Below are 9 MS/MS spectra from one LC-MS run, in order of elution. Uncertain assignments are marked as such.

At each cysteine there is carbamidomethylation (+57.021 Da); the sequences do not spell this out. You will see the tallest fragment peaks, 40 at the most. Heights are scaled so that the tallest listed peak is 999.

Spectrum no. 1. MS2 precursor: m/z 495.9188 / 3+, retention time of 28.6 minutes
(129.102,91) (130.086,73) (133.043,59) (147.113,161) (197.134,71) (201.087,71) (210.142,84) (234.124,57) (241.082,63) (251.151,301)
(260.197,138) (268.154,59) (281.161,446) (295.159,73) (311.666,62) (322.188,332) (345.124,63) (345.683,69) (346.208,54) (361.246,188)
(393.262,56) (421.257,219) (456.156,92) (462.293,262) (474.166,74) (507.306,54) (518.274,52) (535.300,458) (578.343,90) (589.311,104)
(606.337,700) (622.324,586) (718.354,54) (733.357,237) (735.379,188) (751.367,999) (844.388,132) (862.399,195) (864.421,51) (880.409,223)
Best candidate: LHAVNAEECTTLK
Confidence: 99%
Share of listed intensity explained: 84%
Bonds covered: 11 of 12
Peak assignments: 129.102 = y1-18 | 130.086 = y1-17 | 133.043 = imm. C(cam) | 147.113 = y1 | 201.087 = AE internal | 251.151 = b2 | 260.197 = y2 | 268.154 = b5^2+ | 295.159 = b6-17^2+ | 311.666 = y5^2+ | 322.188 = b3 | 361.246 = y3 | 393.262 = a4 | 421.257 = b4 | 462.293 = y4 | 507.306 = a5 | 518.274 = b5-17 | 535.300 = b5 | 578.343 = a6 | 589.311 = b6-17 | 606.337 = b6 | 622.324 = y5 | 718.354 = b7-17 | 733.357 = y6-18 | 735.379 = b7 | 751.367 = y6 | 862.399 = y7-18 | 864.421 = b8 | 880.409 = y7

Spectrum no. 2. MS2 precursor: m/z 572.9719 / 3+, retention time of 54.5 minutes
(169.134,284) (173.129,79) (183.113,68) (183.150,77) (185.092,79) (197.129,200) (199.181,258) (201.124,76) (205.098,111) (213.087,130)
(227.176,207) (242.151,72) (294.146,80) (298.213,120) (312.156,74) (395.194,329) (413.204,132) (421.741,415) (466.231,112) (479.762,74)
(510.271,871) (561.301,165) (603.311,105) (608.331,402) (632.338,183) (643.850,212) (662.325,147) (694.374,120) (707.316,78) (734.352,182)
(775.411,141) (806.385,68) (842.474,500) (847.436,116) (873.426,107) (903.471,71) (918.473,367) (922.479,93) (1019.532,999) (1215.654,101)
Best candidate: ETVTAPVPFDFTHKK
Confidence: 90%
Share of listed intensity explained: 50%
Bonds covered: 6 of 14
Peak assignments: 169.134 = PV-28 internal | 173.129 = TV-28 internal | 183.113 = TV-18 internal | 197.129 = PV internal | 201.124 = TV internal | 213.087 = b2-18 | 312.156 = b3-18 | 413.204 = b4-18 | 510.271 = y8^2+ | 608.331 = y10^2+ | 643.850 = y11^2+ | 694.374 = y12^2+ | 775.411 = y6 | 922.479 = y7 | 1019.532 = y8 | 1215.654 = y10

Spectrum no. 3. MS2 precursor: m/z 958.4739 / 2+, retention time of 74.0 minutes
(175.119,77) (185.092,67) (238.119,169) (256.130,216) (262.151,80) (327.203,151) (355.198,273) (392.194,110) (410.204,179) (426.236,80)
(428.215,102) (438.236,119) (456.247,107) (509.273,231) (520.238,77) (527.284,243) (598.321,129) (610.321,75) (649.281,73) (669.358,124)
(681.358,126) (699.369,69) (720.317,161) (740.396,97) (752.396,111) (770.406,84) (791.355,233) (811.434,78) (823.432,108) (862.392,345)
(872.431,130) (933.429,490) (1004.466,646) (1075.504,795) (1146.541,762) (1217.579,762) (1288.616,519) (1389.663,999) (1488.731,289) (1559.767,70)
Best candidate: TAPSAVTAAAAAAAAAEEESR
Confidence: 99%
Share of listed intensity explained: 91%
Bonds covered: 17 of 20
Peak assignments: 175.119 = y1 | 185.092 = PS internal | 238.119 = APS-18 internal | 256.130 = APS internal | 262.151 = y2 | 355.198 = PSAV internal | 410.204 = b5-18 | 428.215 = b5 | 456.247 = PSAVT internal | 509.273 = b6-18 | 520.238 = y4 | 527.284 = b6 | 610.321 = b7-18 | 649.281 = y5 | 681.358 = b8-18 | 699.369 = b8 | 720.317 = y6 | 752.396 = b9-18 | 770.406 = b9 | 791.355 = y7 | 823.432 = b10-18 | 862.392 = y8 | 872.431 = y19^2+ | 933.429 = y9 | 1004.466 = y10 | 1075.504 = y11 | 1146.541 = y12 | 1217.579 = y13 | 1288.616 = y14 | 1389.663 = y15 | 1488.731 = y16 | 1559.767 = y17

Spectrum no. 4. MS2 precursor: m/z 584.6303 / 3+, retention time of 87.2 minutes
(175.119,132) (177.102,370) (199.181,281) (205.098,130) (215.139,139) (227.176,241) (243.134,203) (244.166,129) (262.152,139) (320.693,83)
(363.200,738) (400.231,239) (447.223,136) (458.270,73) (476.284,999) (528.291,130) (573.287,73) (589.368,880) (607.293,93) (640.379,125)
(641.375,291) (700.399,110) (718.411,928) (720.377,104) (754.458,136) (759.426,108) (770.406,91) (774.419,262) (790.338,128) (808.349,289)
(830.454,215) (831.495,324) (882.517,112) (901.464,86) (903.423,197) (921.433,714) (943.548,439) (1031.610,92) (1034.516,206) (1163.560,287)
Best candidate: VCALYIMAGTVDDVPK
Confidence: 90%
Share of listed intensity explained: 5%
Bonds covered: 5 of 15
Peak assignments: 244.166 = y2 | 573.287 = y5 | 607.293 = b5 | 720.377 = b6 | 901.464 = y9
Likely co-fragmented peptide: GFGSDKESILELITSR, 3+, precursor 584.65. Ions: 175.119 = y1 | 205.098 = b2 | 262.152 = y2 | 363.200 = y3 | 476.284 = y4 | 589.368 = y5 | 718.411 = y6 | 808.349 = b8 | 831.495 = y7 | 921.433 = b9 | 1031.610 = y9 | 1034.516 = b10 | 1163.560 = b11

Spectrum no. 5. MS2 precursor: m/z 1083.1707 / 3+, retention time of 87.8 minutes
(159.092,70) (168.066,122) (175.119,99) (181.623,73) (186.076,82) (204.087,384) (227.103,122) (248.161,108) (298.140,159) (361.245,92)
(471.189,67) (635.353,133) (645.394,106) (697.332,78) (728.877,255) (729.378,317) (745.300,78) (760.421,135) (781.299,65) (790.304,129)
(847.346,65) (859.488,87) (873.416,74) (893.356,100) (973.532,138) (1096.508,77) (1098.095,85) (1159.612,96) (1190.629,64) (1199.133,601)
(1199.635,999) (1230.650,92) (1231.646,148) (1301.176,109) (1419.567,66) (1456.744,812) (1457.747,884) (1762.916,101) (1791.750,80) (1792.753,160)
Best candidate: SAGDGTDWEKEDQCLVPEAWNVDQGVITK
Confidence: 90%
Share of listed intensity explained: 52%
Bonds covered: 11 of 28
Peak assignments: 159.092 = imm. W | 248.161 = y2 | 298.140 = PEA internal | 361.245 = y3 | 645.394 = y6 | 697.332 = PEAWNV internal | 728.877 = y13^2+ | 729.378 = y13^2+ M+1 | 760.421 = y7 | 781.299 = b14-18^2+ | 790.304 = b8 | 859.488 = y8 | 973.532 = y9 | 1159.612 = y10 | 1230.650 = y11 | 1419.567 = b13 | 1456.744 = y13 | 1457.747 = y13 M+1 | 1791.750 = b16 | 1792.753 = b16 M+1

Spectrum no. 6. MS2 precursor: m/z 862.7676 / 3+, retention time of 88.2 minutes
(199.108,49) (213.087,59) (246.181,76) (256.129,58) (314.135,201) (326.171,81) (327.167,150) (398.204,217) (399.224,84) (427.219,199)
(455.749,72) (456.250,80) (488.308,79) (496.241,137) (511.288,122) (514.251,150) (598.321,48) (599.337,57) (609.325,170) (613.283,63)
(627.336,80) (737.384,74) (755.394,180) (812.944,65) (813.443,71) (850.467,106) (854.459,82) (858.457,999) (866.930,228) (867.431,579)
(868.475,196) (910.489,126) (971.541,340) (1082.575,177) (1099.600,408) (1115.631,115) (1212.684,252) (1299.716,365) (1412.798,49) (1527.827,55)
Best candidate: [Acetyl]-AAAAALSGAGAPPAGGGAGGGGSPPGGWAVAR
Confidence: 90%
Share of listed intensity explained: 18%
Bonds covered: 8 of 31
Peak assignments: 256.129 = b3 | 327.167 = b4 | 398.204 = b5 | 455.749 = y9^2+ | 456.250 = y9^2+ M+1 | 511.288 = b6 | 598.321 = b7 | 813.443 = y8 | 866.930 = y21^2+ | 910.489 = y9
Likely co-fragmented peptide: TPDLSIQLPSADLEVK, 2+, precursor 863.47. Ions: 199.108 = b2 | 246.181 = y2 | 314.135 = b3 | 427.219 = b4 | 488.308 = y4 | 514.251 = b5 | 627.336 = b6 | 755.394 = b7 | 858.457 = y8 | 868.475 = b8 | 971.541 = y9 | 1099.600 = y10 | 1212.684 = y11 | 1299.716 = y12 | 1412.798 = y13 | 1527.827 = y14

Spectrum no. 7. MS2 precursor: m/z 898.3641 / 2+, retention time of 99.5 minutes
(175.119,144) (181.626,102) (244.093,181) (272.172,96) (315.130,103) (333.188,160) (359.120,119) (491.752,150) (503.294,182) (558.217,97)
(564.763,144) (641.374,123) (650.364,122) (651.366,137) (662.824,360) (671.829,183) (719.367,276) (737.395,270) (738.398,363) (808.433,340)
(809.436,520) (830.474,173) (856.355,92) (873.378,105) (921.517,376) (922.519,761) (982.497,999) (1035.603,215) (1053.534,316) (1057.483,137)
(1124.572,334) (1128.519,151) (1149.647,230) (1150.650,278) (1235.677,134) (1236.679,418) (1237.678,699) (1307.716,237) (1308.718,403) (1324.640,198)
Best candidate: AMYPDYEVTWADDGY
Confidence: 60%
Alternatives: something else (prob. 40%)
Peak assignments: -
Likely co-fragmented peptide: GDADQASNILASFGLSAR, 2+, precursor 896.95. Ions: 175.119 = y1 | 244.093 = b3 | 333.188 = y3 | 359.120 = b4 | 503.294 = y5 | 558.217 = b6 | 650.364 = y6 | 737.395 = y7 | 808.433 = y8 | 921.517 = y9 | 1235.677 = y12

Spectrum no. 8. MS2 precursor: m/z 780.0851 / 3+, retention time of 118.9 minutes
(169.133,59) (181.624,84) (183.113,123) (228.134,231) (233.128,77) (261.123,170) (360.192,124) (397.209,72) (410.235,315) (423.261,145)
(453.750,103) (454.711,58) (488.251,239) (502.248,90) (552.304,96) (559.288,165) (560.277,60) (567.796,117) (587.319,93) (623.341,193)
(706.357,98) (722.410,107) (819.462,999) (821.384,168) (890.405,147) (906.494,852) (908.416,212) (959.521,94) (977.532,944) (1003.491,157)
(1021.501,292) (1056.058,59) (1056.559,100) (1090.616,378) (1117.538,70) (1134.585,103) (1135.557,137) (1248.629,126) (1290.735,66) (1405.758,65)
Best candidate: GAVPYVQAFDSLLASPVAEYLK
Confidence: 99%
Share of listed intensity explained: 77%
Bonds covered: 13 of 21
Peak assignments: 228.134 = b3 | 233.128 = PY-28 internal | 261.123 = PY internal | 360.192 = VPY internal | 397.209 = PVAE internal | 410.235 = y7^2+ | 423.261 = y3 | 453.750 = y8^2+ | 488.251 = b5 | 552.304 = y4 | 559.288 = PYVQA internal | 587.319 = b6 | 623.341 = y5 | 706.357 = PYVQAF internal | 722.410 = y6 | 819.462 = y7 | 906.494 = y8 | 959.521 = y9-18 | 977.532 = y9 | 1056.058 = y19^2+ | 1056.559 = y19^2+ M+1 | 1090.616 = y10 | 1117.538 = b11-18 | 1248.629 = b12 | 1290.735 = y12 | 1405.758 = y13

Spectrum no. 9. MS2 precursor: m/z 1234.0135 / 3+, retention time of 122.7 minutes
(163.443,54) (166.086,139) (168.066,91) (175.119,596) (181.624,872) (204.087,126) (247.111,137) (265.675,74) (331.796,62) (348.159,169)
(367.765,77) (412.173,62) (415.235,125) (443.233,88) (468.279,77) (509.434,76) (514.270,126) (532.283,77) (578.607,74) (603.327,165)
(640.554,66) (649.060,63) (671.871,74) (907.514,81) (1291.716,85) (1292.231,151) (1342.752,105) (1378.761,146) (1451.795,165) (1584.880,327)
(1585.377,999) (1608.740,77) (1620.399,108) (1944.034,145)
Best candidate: VM[Oxidation]TIAPGLFATPLLTTLPEKVQNFLASQVPFPSR
Confidence: 60%
Alternatives: something else (prob. 40%)
Peak assignments: 175.119 = y1 | 247.111 = b2 | 348.159 = b3 | 415.235 = PGLF internal | 443.233 = b4-18 | 468.279 = b5-64 | 514.270 = b5-18 | 532.283 = b5 | 603.327 = y5 | 1291.716 = y23^2+ | 1584.880 = y29^2+ | 1585.377 = y29^2+ M+1 | 1620.399 = y30^2+ | 1944.034 = y17

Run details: The sample was sourced from Cricetulus griseus. The sample: strain: CHO-K1GS (non-antibody producing); material: cell pellet; medium: CD FortiCHO with 4 mM L-glutamine; treatment: cycloheximide before harvest; dose: 100 µg/ml for 5 min; time: 96 h (exponential phase). Enzyme: trypsin. Fragmentation: HCD; instrument: Orbitrap Eclipse.